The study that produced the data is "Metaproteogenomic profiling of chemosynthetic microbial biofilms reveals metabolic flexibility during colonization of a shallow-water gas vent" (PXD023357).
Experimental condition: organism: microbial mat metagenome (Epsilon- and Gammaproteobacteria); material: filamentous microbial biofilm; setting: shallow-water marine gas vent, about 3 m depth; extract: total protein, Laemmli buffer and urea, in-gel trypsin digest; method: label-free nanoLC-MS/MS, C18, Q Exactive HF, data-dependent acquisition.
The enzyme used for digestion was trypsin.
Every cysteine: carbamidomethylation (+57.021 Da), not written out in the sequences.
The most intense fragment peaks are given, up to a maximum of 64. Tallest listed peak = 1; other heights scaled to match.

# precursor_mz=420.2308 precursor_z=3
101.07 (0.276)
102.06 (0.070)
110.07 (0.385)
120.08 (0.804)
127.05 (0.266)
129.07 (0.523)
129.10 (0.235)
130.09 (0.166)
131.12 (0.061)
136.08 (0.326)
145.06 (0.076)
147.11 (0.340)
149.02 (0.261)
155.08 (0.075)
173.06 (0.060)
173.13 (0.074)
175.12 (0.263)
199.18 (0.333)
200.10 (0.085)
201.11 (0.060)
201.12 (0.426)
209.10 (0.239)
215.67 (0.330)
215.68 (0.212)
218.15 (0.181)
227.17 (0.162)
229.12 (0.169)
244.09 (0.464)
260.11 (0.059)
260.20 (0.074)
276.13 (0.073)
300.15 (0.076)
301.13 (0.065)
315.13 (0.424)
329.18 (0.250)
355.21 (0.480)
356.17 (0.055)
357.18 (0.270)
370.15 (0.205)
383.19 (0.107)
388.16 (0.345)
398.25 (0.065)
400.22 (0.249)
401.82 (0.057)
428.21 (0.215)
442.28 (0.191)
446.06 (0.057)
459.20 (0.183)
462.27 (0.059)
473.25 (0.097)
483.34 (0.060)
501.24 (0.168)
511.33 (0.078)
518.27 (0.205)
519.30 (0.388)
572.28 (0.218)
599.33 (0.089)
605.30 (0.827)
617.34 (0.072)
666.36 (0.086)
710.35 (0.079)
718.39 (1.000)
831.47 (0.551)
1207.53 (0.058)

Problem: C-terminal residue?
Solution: K, lysine.

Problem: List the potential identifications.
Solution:
  AGADIIISYHAK	secure

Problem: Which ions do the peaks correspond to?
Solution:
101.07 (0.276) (a2)
102.06 (0.070) (unknown)
110.07 (0.385) (Imm-H)
120.08 (0.804) (unknown)
127.05 (0.266) (unknown)
129.07 (0.523) (b2)
129.10 (0.235) (y1-18)
130.09 (0.166) (y1-17)
131.12 (0.061) (unknown)
136.08 (0.326) (Imm-Y)
145.06 (0.076) (unknown)
147.11 (0.340) (y1)
149.02 (0.261) (unknown)
155.08 (0.075) (unknown)
173.06 (0.060) (unknown)
173.13 (0.074) (unknown)
175.12 (0.263) (unknown)
199.18 (0.333) (int. II-28)
200.10 (0.085) (b3)
201.11 (0.060) (unknown)
201.12 (0.426) (y2-17)
209.10 (0.239) (int. HA)
215.67 (0.330) (unknown)
215.68 (0.212) (unknown)
218.15 (0.181) (y2)
227.17 (0.162) (int. II)
229.12 (0.169) (int. DI)
244.09 (0.464) (int. GAD)
260.11 (0.059) (unknown)
260.20 (0.074) (unknown)
276.13 (0.073) (unknown)
300.15 (0.076) (int. ADI)
301.13 (0.065) (int. YH)
315.13 (0.424) (b4)
329.18 (0.250) (unknown)
355.21 (0.480) (y3)
356.17 (0.055) (unknown)
357.18 (0.270) (int. GADI)
370.15 (0.205) (int. SYH-18)
383.19 (0.107) (unknown)
388.16 (0.345) (int. SYH)
398.25 (0.065) (unknown)
400.22 (0.249) (a5)
401.82 (0.057) (unknown)
428.21 (0.215) (b5)
442.28 (0.191) (unknown)
446.06 (0.057) (unknown)
459.20 (0.183) (int. SYHA)
462.27 (0.059) (unknown)
473.25 (0.097) (unknown)
483.34 (0.060) (unknown)
501.24 (0.168) (y4-17)
511.33 (0.078) (unknown)
518.27 (0.205) (y4)
519.30 (0.388) (unknown)
572.28 (0.218) (unknown)
599.33 (0.089) (unknown)
605.30 (0.827) (y5)
617.34 (0.072) (unknown)
666.36 (0.086) (unknown)
710.35 (0.079) (unknown)
718.39 (1.000) (y6)
831.47 (0.551) (y7)
1207.53 (0.058) (unknown)

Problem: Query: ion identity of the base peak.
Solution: m/z: 718.39 | Ion: y6 | Description: the last 6 residues (ISYHAK), charge 1+

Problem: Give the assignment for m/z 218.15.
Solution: m/z 218.15 is assigned as y2, that is, the last 2 residues (AK), charge 1+.

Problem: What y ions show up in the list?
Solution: y1, y2, y3, y4, y5, y6 and y7.